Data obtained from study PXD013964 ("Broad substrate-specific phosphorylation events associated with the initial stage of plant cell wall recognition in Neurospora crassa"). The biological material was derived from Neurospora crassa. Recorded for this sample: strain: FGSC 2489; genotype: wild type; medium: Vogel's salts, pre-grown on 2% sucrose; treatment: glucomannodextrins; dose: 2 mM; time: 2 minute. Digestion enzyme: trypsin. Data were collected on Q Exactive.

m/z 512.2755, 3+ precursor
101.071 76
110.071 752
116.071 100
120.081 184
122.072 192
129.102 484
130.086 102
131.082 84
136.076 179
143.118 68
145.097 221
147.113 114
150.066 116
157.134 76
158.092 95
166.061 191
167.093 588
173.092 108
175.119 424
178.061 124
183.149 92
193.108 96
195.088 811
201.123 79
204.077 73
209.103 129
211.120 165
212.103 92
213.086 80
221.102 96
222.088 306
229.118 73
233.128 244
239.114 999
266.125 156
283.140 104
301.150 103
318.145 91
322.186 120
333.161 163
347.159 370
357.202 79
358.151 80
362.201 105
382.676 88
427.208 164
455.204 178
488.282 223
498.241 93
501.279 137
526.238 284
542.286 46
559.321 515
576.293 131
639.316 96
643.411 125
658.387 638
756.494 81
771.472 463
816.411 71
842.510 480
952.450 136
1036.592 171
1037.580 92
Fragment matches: y1 +R = 175.119; y4 +GIE(me) = 488.282; y5 +A = 559.321; y6 +V = 658.387; y7 +I = 771.472; y8 +A = 842.510; y10 +GH = 1036.592; b2 +TH = 239.114; b6^2 = 347.159; b7^2 +A = 382.676; y1-17 = 158.092; y2-17 = 301.150; b2-18 = 221.102; a2 = 211.120; internal GH-28 = 167.093; internal GH = 195.088; internal HA = 209.103; internal GHA = 266.125; internal PYG = 318.145; internal HAI = 322.186; internal YGH = 358.151; internal HPYG = 455.204; internal PYGHA = 526.238; immonium H = 110.071; immonium Y = 136.076
Candidate: THPYGHAIVAGIE(me)R
P(correct): 90%
Calculated monoisotopic mass: 1533.8052 Da
Precursor error: -0.4 ppm
Share of listed intensity explained: 62%
Cleavages seen: 8 of 13
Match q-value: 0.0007